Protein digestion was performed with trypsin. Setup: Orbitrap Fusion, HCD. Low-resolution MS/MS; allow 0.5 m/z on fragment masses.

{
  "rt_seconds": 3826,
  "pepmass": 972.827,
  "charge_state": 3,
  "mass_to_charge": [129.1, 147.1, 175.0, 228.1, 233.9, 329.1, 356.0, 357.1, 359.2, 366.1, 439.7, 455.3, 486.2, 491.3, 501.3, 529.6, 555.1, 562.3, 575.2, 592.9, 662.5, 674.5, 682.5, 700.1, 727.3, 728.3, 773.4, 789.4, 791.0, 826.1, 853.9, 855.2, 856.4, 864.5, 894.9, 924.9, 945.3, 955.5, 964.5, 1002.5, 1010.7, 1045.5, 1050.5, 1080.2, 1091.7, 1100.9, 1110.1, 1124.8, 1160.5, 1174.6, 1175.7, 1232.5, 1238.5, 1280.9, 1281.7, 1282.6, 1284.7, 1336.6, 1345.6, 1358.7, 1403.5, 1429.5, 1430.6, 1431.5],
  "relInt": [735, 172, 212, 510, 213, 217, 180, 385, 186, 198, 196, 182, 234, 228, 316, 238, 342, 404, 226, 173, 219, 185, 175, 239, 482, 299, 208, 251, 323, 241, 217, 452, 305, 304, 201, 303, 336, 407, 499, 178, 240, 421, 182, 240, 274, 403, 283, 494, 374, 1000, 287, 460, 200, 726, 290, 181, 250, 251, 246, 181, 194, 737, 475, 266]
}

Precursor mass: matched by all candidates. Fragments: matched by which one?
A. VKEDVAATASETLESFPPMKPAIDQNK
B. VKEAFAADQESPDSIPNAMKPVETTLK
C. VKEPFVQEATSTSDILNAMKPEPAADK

The answer is VKEPFVQEATSTSDILNAMKPEPAADK, option C.

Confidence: almost certain
Fragment assignments: 129.1 = y1-H2O, 147.1 = y1, 228.1 = b2, 329.1 = a3, 357.1 = b3, 501.3 = y5, 682.5 = b6-H2O, 727.3 = y7, 855.2 = y8, 856.4 = y8 isotope, 864.5 = b16-H2O^2+, 894.9 = y17^2+, 945.3 = y18^2+, 1045.5 = y20^2+, 1232.5 = y23^2+, 1280.9 = y24^2+, 1284.7 = y12, 1345.6 = y25^2+